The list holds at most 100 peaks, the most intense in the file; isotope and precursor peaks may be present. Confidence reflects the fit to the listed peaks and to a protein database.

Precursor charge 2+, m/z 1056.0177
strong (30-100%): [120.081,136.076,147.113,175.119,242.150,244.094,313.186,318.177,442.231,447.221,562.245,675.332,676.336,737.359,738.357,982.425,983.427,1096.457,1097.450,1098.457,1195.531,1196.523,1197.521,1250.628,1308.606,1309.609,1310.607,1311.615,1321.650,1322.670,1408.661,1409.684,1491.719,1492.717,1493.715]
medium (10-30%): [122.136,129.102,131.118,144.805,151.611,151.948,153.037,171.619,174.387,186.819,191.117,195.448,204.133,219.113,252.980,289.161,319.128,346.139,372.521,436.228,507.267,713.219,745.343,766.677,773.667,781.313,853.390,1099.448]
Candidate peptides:
1) FASEGANIAFTDLVIDENGK | fairly high
PTMs: none
Formula: C93H143N23O33
Monoisotopic mass: 2110.0219 Da
Intensity explained: 20%
Organism: Prevotella intermedia
Precursor neutral mass: 2110.021 Da
Stretches of unproven order: F1-A2, S3-I8, F10-V14
Assigned peaks:
  120.081 imm. F
  129.102 y1-H2O
  147.113 y1
  191.117 a2
  204.133 y2
  219.113 b2
  318.177 y3
  447.221 y4
  562.245 y5
  675.332 y6
  676.336 y6 M+1
  1250.628 y11
  1321.650 y12
Likely co-fragmented peptide: IQAELM(ox)VLVDEDTEAFNR [z=2] - y1 175.119, b2 242.150, y2 289.161, b3 313.186, y3 436.228, b4 442.231, y4 507.267, y6 737.359, y9 1096.457, y11 1308.606

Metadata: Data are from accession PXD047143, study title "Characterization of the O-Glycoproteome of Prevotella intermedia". Derived from Prevotella intermedia ATCC 25611 = DSM 20706. The sample: strain: ATCC 25611. Digestion protease: trypsin. Spectrometer: Orbitrap Fusion Lumos.